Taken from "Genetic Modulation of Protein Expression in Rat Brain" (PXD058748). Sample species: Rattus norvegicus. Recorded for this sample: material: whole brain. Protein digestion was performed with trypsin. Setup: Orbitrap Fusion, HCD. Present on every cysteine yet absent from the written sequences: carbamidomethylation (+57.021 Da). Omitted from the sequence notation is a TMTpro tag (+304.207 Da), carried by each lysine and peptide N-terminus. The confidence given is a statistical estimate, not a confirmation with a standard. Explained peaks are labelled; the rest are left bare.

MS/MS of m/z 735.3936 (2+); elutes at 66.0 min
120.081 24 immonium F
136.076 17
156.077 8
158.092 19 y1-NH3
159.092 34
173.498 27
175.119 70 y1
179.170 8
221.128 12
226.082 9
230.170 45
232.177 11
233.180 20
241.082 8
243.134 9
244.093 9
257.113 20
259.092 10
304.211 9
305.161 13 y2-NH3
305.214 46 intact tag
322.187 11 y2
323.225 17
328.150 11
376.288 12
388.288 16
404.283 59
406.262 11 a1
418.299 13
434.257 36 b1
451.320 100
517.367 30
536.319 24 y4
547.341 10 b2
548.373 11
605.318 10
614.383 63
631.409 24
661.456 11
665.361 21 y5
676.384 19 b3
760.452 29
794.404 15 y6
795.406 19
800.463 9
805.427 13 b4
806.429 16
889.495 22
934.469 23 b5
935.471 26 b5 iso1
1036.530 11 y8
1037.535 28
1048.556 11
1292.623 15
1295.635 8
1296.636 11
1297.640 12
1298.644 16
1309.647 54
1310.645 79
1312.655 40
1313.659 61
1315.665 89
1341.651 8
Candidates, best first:
* ELEEEITFR (confidence 0.99)
Molecular formula: C59[13C]7H105N13[15N]2O22 | Theoretical neutral mass: 1468.7734 Da | Mass error: -0.5 ppm | Cleavages seen: 7 of 8 | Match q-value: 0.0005 | Protein match: Rho-associated protein kinase 2 (Rock2, Q62868) | Protein's organism: Rattus norvegicus | Order not shown by the fragments: I6-T7